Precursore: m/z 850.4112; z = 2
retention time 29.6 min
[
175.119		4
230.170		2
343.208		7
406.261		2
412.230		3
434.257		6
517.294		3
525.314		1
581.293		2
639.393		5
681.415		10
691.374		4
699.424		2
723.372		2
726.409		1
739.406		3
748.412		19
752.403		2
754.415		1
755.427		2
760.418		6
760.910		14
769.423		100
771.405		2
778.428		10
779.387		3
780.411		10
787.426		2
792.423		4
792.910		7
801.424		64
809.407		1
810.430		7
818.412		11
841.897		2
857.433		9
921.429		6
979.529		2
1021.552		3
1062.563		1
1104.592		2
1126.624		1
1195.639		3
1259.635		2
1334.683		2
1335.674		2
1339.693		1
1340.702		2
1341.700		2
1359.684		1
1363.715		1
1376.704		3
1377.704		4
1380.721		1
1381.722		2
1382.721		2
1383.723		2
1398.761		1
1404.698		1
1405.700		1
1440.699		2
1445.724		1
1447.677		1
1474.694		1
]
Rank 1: [+304.2071]-EM[+15.9949]PQDLRS[+79.9663]PAR
ID confidence: 99%
Alternatives: none close
Molecular formula: C61[13C]7H116N19[15N]2O25PS
Error: -0.4 ppm
Species: Homo sapiens
Peak labels: 175.119 is y1 +R, 343.208 is y3 +PA, 779.387 is y6 +LRS[+79.9663], 434.257 is b1 +[+304.2071]-E, 581.293 is b2 +M[+15.9949], 921.429 is b5 +PQD, 412.230 is y4-H3PO4, 681.415 is y6-H3PO4, 1021.552 is y9-H3PO4, 517.294 is b2-CH4SO, 857.433 is b5-CH4SO, 1126.624 is b7-CH4SO, 1259.635 is b8-H3PO4, 406.261 is a1, 801.424 is precursor-H3PO4++, 818.412 is precursor-CH4SO++, 841.897 is precursor-NH3++

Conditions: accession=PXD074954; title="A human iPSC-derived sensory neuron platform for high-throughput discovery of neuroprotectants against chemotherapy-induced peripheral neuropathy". Organism(s): Homo sapiens. The study builds a human iPSC-derived sensory neuron model of paclitaxel-induced axon degeneration and screens kinase inhibitors for neuroprotection, identifying STE20 kinases (MAP4K4, MINK1, TNIK) as targets. This dataset holds the 24 high-pH reversed-phase fractions of one TMTpro 18plex phosphoproteome multiplex, in which the compared conditions are mixed within each run. The sample: run type: fraction series; extract: Fe-NTA phosphopeptide enrichment; fraction: 21. enzyme=trypsin. Peptides were fragmented with HCD and the spectra were recorded on Orbitrap Ascend.